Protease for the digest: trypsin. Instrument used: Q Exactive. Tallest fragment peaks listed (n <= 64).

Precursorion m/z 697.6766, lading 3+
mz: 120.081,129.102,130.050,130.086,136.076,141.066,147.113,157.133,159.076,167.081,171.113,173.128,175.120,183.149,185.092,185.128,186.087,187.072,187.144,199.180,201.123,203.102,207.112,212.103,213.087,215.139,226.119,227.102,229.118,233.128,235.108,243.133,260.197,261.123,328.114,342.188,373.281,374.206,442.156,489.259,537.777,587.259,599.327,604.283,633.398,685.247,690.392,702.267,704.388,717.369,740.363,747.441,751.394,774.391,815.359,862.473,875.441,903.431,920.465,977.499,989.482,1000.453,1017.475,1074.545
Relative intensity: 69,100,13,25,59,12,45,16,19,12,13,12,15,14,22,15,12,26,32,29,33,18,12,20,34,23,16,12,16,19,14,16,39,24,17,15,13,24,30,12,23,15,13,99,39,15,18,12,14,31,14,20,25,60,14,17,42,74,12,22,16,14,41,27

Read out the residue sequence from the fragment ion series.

Converting the precursor at m/z 697.6766 (3+) to neutral mass gives 2090.008 Da.

Take water plus a proton (19.018) as the start and read the y series from the C-terminus:
y1 147.113: +128.095 = K
y2 260.197: +113.084 = L/I
y3 373.281: +113.084 = L/I
y5 633.398: +260.117 = a gap that may be L/I + M(+15.99), or P + Y (this step gives no order)
y6 747.441: +114.043 = N
y7 862.473: +115.032 = D
y8 977.499: +115.026 = D
y9 1074.545: +97.046 = P
From the end of the y ladder to the whole peptide (MH+): 1016.47 = a gap, left open

b series, reading in from the N-terminus, initial value a proton (1.007):
b2 186.087: +185.080 = a gap that may be A + N, or G + Q (this step gives no order)
b3 342.188: +156.101 = R
b4 489.259: +147.071 = F
b5 604.283: +115.024 = D
b6 717.369: +113.086 = L/I
b7 774.391: +57.022 = G
b8 903.431: +129.040 = E
b9 1017.475: +114.044 = N

These singly charged ions give only part of the sequence: {185.080}RFDLGENPDDN{260.117}LLK. Leu and Ile weigh the same, so both are written L.

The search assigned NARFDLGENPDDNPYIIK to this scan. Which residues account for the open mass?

185.080: NA, 185.080 by calculation
260.117: PY, 260.116 by calculation
Peptide mass: 2090.007 Da (calculated).

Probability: 0.99
Assignments:
120.081  imm. F
129.102  y1-H2O
130.086  y1-NH3
136.076  imm. Y
147.113  y1
159.076  int(GE-CO)
171.113  int(LG)
185.092  int(PD-CO)
186.087  b2
187.072  int(GE)
187.144  y3²⁺
201.123  int(DL-CO)
212.103  int(NP)
213.087  int(PD)
229.118  int(DL)
233.128  int(PY-CO)
260.197  y2
261.123  int(PY)
328.114  int(PDD)
342.188  b3
373.281  y3
374.206  int(PYI)
442.156  int(NPDD)
489.259  b4
537.777  y9²⁺
587.259  b5-NH3
604.283  b5
633.398  y5
717.369  b6
747.441  y6
774.391  b7
862.473  y7
875.441  a8
903.431  b8
977.499  y8
989.482  a9
1000.453  b9-NH3
1017.475  b9
1074.545  y9